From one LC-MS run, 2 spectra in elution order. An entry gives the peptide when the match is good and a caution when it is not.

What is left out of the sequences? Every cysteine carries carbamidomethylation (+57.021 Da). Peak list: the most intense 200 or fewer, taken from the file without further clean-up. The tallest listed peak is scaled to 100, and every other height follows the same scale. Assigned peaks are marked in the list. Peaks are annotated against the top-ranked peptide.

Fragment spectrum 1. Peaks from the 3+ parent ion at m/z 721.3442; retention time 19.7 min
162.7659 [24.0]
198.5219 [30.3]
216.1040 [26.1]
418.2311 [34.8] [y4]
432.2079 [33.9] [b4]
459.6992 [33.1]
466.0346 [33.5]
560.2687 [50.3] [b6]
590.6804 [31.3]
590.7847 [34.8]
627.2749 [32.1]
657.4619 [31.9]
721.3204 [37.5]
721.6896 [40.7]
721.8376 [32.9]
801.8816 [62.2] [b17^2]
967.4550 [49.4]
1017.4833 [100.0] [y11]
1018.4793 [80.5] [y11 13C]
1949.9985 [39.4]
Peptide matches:
#1 TKSDGAPASDSKPGSSEAAPSSK (low)

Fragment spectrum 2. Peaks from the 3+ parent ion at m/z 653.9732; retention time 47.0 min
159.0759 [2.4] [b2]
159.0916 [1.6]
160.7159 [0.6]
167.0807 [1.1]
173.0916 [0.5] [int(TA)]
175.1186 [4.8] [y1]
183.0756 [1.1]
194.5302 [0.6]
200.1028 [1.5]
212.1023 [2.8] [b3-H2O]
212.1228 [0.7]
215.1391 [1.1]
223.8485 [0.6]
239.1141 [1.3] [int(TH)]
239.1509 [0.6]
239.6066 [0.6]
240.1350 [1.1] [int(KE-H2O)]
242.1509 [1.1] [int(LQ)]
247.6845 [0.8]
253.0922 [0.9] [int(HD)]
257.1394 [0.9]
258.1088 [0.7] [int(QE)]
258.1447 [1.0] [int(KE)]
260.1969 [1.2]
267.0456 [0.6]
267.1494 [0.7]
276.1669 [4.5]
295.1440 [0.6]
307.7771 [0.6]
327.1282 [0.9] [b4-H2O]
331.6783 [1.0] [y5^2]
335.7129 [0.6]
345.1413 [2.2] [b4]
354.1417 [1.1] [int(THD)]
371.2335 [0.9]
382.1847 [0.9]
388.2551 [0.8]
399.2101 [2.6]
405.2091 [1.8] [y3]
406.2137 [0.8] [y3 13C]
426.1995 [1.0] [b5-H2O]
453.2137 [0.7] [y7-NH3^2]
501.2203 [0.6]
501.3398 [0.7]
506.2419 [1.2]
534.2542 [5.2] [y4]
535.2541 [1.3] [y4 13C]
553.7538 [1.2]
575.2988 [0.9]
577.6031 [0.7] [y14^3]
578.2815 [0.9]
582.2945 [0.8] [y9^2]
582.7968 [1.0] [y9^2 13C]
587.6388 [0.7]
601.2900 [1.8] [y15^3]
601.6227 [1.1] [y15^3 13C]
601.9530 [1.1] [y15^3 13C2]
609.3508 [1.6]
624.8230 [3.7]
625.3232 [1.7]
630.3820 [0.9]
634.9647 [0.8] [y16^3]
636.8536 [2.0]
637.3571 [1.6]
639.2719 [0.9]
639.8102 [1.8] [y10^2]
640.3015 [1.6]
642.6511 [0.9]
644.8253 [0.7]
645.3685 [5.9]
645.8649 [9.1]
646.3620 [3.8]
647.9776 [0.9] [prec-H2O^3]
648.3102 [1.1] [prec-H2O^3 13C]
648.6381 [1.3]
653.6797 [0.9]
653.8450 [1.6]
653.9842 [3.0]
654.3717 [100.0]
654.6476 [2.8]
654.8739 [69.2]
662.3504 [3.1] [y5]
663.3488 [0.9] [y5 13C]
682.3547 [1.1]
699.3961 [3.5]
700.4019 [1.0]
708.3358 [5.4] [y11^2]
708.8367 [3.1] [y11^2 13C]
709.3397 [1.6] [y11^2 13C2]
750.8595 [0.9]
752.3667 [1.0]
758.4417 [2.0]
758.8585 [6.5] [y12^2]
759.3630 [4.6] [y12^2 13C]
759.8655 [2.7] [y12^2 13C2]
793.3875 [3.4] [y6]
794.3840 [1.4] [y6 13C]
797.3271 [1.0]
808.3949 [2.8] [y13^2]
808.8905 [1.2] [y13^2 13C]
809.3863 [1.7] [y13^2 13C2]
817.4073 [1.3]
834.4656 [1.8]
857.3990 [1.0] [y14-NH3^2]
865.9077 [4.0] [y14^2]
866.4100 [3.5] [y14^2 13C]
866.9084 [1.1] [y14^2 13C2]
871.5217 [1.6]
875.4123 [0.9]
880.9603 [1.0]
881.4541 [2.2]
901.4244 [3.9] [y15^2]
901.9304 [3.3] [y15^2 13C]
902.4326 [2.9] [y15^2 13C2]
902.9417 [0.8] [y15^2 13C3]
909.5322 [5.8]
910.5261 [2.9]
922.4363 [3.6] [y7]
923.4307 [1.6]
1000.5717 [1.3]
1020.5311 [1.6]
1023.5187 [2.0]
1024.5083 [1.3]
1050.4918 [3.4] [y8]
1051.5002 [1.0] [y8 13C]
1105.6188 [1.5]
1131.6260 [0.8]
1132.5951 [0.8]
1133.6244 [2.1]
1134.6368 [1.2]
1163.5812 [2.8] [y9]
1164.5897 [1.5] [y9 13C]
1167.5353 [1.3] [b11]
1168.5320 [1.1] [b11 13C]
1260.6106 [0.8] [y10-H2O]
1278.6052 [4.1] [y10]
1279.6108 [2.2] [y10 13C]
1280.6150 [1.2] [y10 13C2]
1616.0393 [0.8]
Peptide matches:
#1 GTADVTHDLQEMKEE(me)SR (low)
#2 GTADVTHDLQEMKEESR(me) (very low)
The site of the modification is ambiguous.

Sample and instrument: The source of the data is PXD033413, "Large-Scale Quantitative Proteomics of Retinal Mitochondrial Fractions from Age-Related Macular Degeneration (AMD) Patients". Source species: Homo sapiens. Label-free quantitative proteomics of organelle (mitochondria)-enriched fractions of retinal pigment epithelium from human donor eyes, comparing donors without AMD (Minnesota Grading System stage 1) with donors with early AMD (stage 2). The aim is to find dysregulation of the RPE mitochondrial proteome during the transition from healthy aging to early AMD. Recorded for this sample: material: retinal pigment epithelium, organelle-enriched fraction; clinical group: no AMD (Minnesota Grading System stage 1). Peptides were produced with trypsin as the protease. MS instrument: Orbitrap Fusion Lumos.